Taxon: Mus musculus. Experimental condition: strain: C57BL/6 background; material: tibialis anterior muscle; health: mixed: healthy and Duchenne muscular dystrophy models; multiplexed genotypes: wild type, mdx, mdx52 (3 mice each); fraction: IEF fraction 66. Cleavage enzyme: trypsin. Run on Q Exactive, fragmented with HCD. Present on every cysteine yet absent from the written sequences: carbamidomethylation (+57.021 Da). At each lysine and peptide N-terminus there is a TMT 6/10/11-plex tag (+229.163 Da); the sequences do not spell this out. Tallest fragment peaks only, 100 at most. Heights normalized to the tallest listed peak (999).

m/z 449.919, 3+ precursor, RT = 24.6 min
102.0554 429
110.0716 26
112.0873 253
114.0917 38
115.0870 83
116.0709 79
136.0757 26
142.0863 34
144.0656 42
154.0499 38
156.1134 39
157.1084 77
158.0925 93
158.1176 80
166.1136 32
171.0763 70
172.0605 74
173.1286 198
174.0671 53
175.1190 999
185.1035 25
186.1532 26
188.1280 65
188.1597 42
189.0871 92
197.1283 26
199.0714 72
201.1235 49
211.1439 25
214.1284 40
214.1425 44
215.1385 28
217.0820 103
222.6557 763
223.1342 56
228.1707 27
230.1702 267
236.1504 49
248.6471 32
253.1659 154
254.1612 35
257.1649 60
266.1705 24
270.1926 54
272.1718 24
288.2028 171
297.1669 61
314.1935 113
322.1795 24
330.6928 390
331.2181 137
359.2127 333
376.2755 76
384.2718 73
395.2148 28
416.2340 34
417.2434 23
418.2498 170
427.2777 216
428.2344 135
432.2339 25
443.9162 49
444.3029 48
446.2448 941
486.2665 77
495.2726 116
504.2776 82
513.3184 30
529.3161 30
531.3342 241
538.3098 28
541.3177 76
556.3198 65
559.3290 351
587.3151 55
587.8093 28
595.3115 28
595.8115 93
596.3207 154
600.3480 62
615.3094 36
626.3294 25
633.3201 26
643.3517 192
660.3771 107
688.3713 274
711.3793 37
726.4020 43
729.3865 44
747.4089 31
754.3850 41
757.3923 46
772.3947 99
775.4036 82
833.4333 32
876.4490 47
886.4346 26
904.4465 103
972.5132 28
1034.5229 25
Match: ESIESEIRR (confident)
Molecular formula: C53[13C]4H99N16[15N]O20
Intensity explained: 75%
Bonds covered: 8 of 8
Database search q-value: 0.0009
Taxon: Mus musculus
Measured neutral mass: 1346.735 Da
Order not fixed by the main ion series: none
Labelled peaks:
102.06: E immonium
112.09: R-NH3 immonium
157.11: y_1-H2O
158.09: y_1-NH3
166.11: y_2 2+
173.13: SI-CO internal
175.12: y_1
189.09: ES-CO internal
199.07: ES-H2O internal
201.12: SI internal
214.14: y_3-NH3 2+
217.08: ES internal
222.66: y_3 2+
230.17: intact tag
270.19: IR internal
314.19: y_2-NH3
322.18: y_5-NH3 2+
330.69: y_5 2+
331.22: y_2
359.21: b_1
395.21: y_6 2+
418.25: a_2
427.28: y_3-NH3
428.23: b_2-H2O
443.92: parent-H2O 3+
444.30: y_3
446.24: b_2
486.27: y_8-H2O 2+
495.27: y_8 2+
531.33: a_3
541.32: b_3-H2O
556.32: y_4-NH3
559.33: b_3
587.32: b_8 2+
643.35: y_5-NH3
660.38: y_5
688.37: b_4
747.41: a_5
757.39: b_5-H2O
772.39: y_6-NH3
775.40: b_5
876.45: a_6
886.43: b_6-H2O
904.45: b_6
972.51: y_8-NH3